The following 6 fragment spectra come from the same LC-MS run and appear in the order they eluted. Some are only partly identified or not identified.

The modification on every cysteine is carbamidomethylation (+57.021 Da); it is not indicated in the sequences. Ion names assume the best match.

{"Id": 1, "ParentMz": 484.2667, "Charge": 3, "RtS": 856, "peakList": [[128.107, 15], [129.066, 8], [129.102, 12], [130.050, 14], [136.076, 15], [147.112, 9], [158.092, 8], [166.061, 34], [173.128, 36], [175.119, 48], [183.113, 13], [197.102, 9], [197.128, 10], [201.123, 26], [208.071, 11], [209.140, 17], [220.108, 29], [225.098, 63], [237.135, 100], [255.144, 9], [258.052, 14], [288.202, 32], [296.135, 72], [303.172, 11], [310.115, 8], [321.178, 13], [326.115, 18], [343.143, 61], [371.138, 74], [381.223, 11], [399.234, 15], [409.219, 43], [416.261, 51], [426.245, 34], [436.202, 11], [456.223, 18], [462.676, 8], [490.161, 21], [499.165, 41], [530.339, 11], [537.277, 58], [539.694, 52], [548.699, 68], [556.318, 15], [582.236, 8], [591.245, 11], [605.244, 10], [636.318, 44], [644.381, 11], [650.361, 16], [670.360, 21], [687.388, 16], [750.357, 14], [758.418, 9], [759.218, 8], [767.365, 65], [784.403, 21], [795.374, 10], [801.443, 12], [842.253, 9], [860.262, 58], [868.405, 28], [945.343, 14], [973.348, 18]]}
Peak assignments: y1-NH3 (158.092), y1 (175.119), a2 (197.102), b2 (225.098), y2 (288.202), b3 (296.135), a4 (381.223), y3-NH3 (399.234), b4 (409.219), y3 (416.261), b5 (537.277), y4-NH3 (556.318), b6 (650.361), y5-NH3 (670.360), y5 (687.388), y6-NH3 (784.403)
Hits:
- SHALQLNNR(+0.98)QIR | 90%
Modified residues: citrullination on R9; Intensity explained: 30%; Precursor neutral mass: 1449.778 Da

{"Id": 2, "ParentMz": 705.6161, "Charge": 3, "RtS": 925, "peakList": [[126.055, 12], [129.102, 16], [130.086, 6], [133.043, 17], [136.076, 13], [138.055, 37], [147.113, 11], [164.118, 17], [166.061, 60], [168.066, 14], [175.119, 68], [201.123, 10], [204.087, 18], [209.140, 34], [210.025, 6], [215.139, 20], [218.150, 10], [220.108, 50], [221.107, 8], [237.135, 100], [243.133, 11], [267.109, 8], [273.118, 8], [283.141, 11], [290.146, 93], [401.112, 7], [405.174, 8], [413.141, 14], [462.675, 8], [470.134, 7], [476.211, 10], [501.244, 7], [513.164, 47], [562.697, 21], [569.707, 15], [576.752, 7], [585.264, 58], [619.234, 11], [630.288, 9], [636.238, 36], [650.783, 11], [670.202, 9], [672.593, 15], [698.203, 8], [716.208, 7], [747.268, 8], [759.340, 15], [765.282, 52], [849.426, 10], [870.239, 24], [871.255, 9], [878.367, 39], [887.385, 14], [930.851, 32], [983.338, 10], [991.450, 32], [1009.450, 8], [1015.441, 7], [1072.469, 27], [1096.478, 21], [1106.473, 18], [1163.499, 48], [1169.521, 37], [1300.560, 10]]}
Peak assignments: immonium C(cam) (133.043), y1 (175.119), a2 (209.140), int(LE-CO) (215.139), b2 (237.135), int(LE) (243.133), int(HT(+27.99)) (267.109), y2-NH3 (273.118), y2 (290.146), y3 (405.174), y4 (476.211), b9 2+ (562.697), b10 2+ (619.234), y5 (636.238), y11 2+ (650.783), y16 3+ (672.593), y6-H2O (747.268), y6 (765.282), y7 (878.367), y15-H2O 2+ (930.851), y8 (991.450), y9 (1106.473), y10 (1163.499), y11 (1300.560)
Hits:
- VHT(+27.99)ECCHGDLLECADDR | 85%
- other | 15%
Modified residues: formylation on T3; Intensity explained: 51%; Protein: Albumin (ALB, P02768); Precursor neutral mass: 2113.826 Da

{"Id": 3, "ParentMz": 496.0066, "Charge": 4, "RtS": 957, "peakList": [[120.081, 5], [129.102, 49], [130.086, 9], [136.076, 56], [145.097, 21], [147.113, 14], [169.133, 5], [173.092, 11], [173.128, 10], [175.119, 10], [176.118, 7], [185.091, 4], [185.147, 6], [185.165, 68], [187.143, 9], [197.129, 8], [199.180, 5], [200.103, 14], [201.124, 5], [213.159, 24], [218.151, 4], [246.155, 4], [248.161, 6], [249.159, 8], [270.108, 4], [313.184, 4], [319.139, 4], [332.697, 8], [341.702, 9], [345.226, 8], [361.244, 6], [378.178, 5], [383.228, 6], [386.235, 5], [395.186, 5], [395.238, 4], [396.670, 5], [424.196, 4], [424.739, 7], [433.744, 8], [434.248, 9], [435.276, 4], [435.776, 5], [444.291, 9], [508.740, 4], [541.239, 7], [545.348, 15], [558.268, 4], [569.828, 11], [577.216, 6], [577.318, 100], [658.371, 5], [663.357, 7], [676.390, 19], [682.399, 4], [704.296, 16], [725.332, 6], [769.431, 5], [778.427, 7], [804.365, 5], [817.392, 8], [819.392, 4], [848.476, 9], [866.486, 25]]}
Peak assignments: immonium Y (136.076), y1 (175.119), y2 (246.155), y6-H2O 2+ (332.697), y6 2+ (341.702), y3 (345.226), y8-H2O 2+ (424.739), y8 2+ (433.744), y4 (444.291), b8 2+ (508.740), y5 (545.348), b9 2+ (558.268), y6 (682.399), b5 (704.296), y7 (769.431), y8-H2O (848.476), y8 (866.486)
Hits:
- YKDCHLAQVPSHTVVAR | 99%
Modified residues: only the fixed ones; Intensity explained: 27%; Protein: Serotransferrin (TF, P02787); Precursor neutral mass: 1979.997 Da; Specificity: one end was not made by the enzyme

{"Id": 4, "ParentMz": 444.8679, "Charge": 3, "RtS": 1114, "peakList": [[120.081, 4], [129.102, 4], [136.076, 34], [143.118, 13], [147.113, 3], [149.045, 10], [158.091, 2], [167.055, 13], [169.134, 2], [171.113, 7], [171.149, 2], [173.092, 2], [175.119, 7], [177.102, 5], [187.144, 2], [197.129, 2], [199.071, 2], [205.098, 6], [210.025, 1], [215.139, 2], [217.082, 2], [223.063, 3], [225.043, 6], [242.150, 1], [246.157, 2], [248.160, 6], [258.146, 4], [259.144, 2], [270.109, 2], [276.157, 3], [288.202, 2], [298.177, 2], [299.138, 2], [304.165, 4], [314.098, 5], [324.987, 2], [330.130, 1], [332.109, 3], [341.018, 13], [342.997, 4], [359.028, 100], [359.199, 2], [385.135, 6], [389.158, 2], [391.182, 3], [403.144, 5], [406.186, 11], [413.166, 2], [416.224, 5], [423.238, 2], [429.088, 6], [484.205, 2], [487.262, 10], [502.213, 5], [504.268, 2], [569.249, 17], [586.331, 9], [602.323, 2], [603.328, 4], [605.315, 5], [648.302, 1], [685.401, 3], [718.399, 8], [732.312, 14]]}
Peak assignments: immonium Y (136.076), y1-NH3 (158.091), a2 (173.092), y1 (175.119), y2 (246.157), b3 (330.130), y3-NH3 (389.158), y3 (406.186), b4-H2O (413.166), b5-H2O (484.205), b5 (502.213), y4 (569.249), y5 (732.312)
Hits:
- AED(+14.02)TAVYYCAR | 45%
- AE(+14.02)DTAVYYCAR | 40%
The site of the modification is ambiguous.
Precursor neutral mass: 1331.582 Da

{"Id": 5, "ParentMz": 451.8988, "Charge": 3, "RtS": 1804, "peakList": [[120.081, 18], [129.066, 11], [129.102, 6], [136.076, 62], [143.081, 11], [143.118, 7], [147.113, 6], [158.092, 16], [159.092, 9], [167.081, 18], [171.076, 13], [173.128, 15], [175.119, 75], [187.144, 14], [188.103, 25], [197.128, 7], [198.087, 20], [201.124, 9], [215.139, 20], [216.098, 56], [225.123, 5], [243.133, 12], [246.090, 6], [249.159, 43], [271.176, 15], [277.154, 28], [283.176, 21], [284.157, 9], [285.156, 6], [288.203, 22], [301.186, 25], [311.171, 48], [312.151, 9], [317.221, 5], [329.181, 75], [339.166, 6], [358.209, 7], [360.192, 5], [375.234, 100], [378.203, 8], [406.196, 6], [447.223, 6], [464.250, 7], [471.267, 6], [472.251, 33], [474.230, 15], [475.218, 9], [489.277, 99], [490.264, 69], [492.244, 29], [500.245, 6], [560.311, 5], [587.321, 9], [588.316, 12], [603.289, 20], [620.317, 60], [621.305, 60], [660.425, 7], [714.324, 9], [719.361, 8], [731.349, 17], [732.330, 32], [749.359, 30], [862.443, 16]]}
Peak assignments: immonium Y (136.076), y1-NH3 (158.092), int(SL-CO) (173.128), y1 (175.119), int(TL-CO) (187.144), a2 (188.103), int(TL-H2O) (197.128), b2-H2O (198.087), int(SL) (201.124), int(TL) (215.139), b2 (216.098), int(LQ(+0.98)) (243.133), int(MN) (246.090), int(LY-CO) (249.159), y2-NH3 (271.176), int(LY) (277.154), y2 (288.203), a3 (301.186), b3-H2O (311.171), b3 (329.181), y3-NH3 (358.209), int(TLY-H2O) (360.192), y3 (375.234), int(TLY) (378.203), int(YLQ(+0.98)) (406.196), a4 (464.250), y4-H2O (471.267), y4-NH3 (472.251), b4-H2O (474.230), b4-NH3 (475.218), y4 (489.277), b4 (492.244), b5-H2O (587.321), y5-NH3 (603.289), y5 (620.317), y6-H2O (731.349), y6-NH3 (732.330), y6 (749.359), y7 (862.443)
Hits:
- NTLYLQ(+0.98)MNSLR | 85%
- NTLYLQMN(+0.98)SLR | 15%
The site of the modification is ambiguous.
Modified residues: deamidation on Q6; Intensity explained: 76%; Precursor neutral mass: 1352.675 Da

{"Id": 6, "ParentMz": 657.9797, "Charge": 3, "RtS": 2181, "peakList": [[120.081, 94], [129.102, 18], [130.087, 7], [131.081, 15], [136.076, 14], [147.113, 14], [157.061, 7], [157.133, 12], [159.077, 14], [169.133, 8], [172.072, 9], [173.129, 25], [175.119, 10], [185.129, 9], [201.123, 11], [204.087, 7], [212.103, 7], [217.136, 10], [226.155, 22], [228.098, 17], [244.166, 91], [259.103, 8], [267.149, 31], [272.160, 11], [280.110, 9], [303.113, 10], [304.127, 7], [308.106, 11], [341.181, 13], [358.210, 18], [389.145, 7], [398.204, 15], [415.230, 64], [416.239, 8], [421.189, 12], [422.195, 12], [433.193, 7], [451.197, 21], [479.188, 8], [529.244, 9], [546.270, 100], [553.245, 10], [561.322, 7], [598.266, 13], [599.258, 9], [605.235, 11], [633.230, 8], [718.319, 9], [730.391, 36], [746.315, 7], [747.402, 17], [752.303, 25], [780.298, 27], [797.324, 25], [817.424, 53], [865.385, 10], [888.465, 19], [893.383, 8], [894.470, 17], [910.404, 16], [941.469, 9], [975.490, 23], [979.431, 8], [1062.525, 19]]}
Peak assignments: immonium F (120.081), y1-H2O (129.102), y1-NH3 (130.087), int(SA-CO) (131.081), y1 (147.113), int(AI-CO) (157.133), int(SA) (159.077), int(GN) (172.072), int(LS-CO) (173.129), int(AI) (185.129), int(LS) (201.123), int(NP) (212.103), y2-H2O (226.155), y2 (244.166), a2 (267.149), int(SAI) (272.160), int(MGN) (303.113), y3-NH3 (341.181), y3 (358.210), int(D(-18.01)SFG) (389.145), y4-NH3 (398.204), y4 (415.230), a4 (451.197), b4 (479.188), y5-NH3 (529.244), y5 (546.270), y7 (730.391), b7-NH3 (780.298), b7 (797.324), y8 (817.424), y9 (888.465), b8-NH3 (893.383), b8 (910.404), y10 (975.490), b9-H2O (979.431), y11 (1062.525)
Hits:
- FFD(-18.01)SFGNLSSASAIMGNPK | 60%
- FFDS(-18.01)FGNLSSASAIMGNPK | 25%
- other | 15%
The site of the modification is ambiguous.
Precursor neutral mass: 1970.917 Da

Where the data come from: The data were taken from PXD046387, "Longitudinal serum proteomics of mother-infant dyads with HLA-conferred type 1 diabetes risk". Taxonomy: Homo sapiens. Protease: trypsin. Mass spectrometer: Q Exactive HF. Fragmentation method: HCD.